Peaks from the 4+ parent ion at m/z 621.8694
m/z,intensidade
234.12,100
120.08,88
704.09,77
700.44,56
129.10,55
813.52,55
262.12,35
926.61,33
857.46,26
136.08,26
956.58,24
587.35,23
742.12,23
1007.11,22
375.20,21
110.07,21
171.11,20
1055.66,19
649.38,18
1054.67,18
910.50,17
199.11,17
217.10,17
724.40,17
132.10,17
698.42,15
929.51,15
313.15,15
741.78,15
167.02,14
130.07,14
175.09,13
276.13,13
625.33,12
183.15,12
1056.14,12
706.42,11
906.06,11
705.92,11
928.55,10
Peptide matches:
1) NFLPTTGTKLTKQQLILARDIL [firm]
Modified residues: none
Molecular formula: C113H194N30O32
Calculated mass: 2483.4475 Da
Backbone bonds with an ion: 11 of 21
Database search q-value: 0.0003
Taxon: Homo sapiens
Observed mass: 2483.448 Da
Matched peaks: 132.10 is y1 | 587.35 is y5 | 700.44 is y6 | 813.52 is y7 | 926.61 is y8 | 1054.67 is y9 | 906.06 is y16++ | 956.58 is y17++ | 1007.11 is y18++ | 704.09 is y19+++ | 741.78 is y20+++ | 262.12 is b2 | 375.20 is b3 | 234.12 is a2 | 171.11 is int PT-CO | 199.11 is int PT | 120.08 is imm(F) | 742.12 is y20+++ isotope

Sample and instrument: Species listed for the study: Escherichia coli and Homo sapiens. Recorded for this sample: strain: A549; material: cells. Take into account that no protease digestion was applied to these peptides. Fragment spectra were generated by HCD and measured on Orbitrap Exploris 480.